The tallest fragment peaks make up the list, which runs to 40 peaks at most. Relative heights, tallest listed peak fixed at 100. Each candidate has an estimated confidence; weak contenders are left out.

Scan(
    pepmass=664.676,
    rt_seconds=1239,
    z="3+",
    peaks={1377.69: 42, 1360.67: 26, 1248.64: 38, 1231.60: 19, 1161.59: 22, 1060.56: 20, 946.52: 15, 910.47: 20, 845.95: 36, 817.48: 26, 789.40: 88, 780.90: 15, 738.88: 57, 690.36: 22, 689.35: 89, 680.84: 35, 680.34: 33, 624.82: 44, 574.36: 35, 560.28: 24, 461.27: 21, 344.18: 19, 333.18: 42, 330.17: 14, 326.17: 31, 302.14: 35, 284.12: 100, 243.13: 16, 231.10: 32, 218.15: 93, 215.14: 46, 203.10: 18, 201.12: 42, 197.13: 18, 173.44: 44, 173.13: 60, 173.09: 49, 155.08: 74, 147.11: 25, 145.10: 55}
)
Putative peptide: ATELTVESTNEKDLKDAK
How sure: almost certain
Monoisotopic mass: 1991.0059 Da; Cleavages seen: 14 of 17; Organism: Clostridioides difficile; Precursor neutral mass: 1991.006 Da; Order not fixed by the main ion series: A1-T2, S8-T9, K12-D13
Peaks accounted for: 284.12 is b3-H2O; 218.15 is y2; 689.35 is y12++; 789.40 is y14++; 155.08 is b2-H2O; 738.88 is y13++; 145.10 is a2; 173.09 is b2; 215.14 is int. LT; 624.82 is y11++; 1377.69 is y12; 333.18 is y3; 201.12 is y2-NH3; 1248.64 is y11; 845.95 is y15++; 302.14 is b3; 574.36 is y5; 680.84 is y12-NH3++; 680.34 is y12-H2O++; 231.10 is int. TE; 326.17 is int. TEL-H2O; 817.48 is y7; 1360.67 is y12-NH3; 147.11 is y1; 461.27 is y4; 1060.56 is y9; 910.47 is y16++; 344.18 is int. TEL; 203.10 is int. TE-CO; 197.13 is int. LT-H2O; 243.13 is int. EL; 780.90 is y14-NH3++; 946.52 is y8; 330.17 is int. TVE

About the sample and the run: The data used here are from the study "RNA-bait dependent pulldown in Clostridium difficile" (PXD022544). Origin (species): Clostridioides difficile 630. The sample: strain: 630; material: cell lysate; extract: RNA-bait pull-down eluate (streptavidin beads). The enzyme used for digestion was trypsin. Fragmentation: HCD; instrument: Orbitrap Fusion.